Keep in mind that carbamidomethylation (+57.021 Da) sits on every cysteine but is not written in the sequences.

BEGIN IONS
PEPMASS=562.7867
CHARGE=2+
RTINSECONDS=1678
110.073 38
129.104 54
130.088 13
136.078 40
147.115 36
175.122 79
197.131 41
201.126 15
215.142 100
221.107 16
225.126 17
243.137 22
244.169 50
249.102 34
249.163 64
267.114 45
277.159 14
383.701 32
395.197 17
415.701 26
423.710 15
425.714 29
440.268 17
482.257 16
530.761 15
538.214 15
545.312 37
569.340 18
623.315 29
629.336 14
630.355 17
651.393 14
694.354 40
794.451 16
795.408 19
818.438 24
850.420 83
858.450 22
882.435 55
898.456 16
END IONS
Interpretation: EHAAM[+15.9949]PDLPK, good
Monoisotopic mass: 1123.5332 Da
Mass error: +22.8 ppm
Matched intensity: 27%
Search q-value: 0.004
Observed mass: 1123.559 Da
Order not fixed by the main ion series: E1-H2, A3-M5, P6-L8
Ion assignments: [(110.073, "immonium H"), (129.104, "y1-H2O+"), (130.088, "y1-NH3+"), (147.115, "y1+"), (244.169, "y2+"), (249.102, "b2-H2O+"), (267.114, "b2+"), (538.214, "b5-H2O+"), (569.340, "y5+"), (794.451, "y8-CH4SO+"), (858.450, "y8+")]

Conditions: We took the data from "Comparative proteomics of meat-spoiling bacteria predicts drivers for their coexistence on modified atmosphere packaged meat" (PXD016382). Recorded for this sample: material: bacterial cells; medium: meat simulation medium; time: exponential growth phase. enzyme=trypsin. Fragmentation: HCD; instrument: Q Exactive HF-X.